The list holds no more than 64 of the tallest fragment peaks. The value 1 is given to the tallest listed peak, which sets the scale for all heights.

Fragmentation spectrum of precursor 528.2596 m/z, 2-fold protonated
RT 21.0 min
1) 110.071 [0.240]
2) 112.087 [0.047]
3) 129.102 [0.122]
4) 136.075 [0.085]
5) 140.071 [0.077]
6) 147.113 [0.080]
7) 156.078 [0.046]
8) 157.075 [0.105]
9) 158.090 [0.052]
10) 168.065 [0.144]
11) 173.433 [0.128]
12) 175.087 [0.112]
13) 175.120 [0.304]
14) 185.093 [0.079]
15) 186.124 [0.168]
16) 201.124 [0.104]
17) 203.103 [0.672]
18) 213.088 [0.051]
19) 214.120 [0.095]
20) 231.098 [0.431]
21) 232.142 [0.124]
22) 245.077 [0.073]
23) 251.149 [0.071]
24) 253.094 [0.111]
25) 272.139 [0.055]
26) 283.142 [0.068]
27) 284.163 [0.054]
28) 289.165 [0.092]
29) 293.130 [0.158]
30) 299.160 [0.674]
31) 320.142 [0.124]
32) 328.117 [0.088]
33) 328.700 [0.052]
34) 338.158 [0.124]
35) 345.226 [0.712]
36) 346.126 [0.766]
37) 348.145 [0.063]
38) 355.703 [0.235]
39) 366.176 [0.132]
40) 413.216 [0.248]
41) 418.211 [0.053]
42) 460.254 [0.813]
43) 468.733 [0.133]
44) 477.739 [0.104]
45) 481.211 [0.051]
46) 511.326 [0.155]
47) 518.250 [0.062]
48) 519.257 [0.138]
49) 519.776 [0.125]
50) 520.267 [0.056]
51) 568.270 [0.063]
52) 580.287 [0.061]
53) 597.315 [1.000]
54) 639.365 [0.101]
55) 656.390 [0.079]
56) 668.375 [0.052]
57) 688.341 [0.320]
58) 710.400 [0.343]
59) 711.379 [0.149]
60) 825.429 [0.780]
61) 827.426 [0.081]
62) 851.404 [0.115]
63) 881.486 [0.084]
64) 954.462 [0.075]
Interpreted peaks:
  175.12 y1 +R
  232.14 y2 +G
  345.23 y3 +L
  460.25 y4 +D
  597.32 y5 +H
  299.16 y5(2+)
  710.40 y6 +L
  355.70 y6(2+)
  825.43 y7 +D
  413.22 y7(2+)
  954.46 y8 +E
  477.74 y8(2+)
  231.10 b2 +TE
  346.13 b3 +D
  580.29 y5-NH3
  468.73 y8-H2O(2+)
  213.09 b2-H2O
  328.12 b3-H2O
  203.10 a2
  519.26 precursor-H2O(2+)
  245.08 internal-ED
  251.15 internal-LH
  253.09 internal-HD
  366.18 internal-DLH
  110.07 imm H
  112.09 imm R-NH3
First choice: TEDLHDLGR (99%)
Mods: none | Elemental formula: C43H70N14O17 | Monoisotopic mass: 1054.5043 Da | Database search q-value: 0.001 | Source protein: N-acetyl sugar amidotransferase (HMPREF0397_1941, D5RFF6) | Cleavage: one end was not made by the enzyme

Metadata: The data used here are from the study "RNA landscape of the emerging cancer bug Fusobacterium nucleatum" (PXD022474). The sample was sourced from Fusobacterium nucleatum subsp. nucleatum ATCC 23726. Recorded for this sample: strain: ATCC 23726. Proteins were cut into peptides with trypsin. Fragmentation by HCD; spectra measured on Orbitrap Fusion.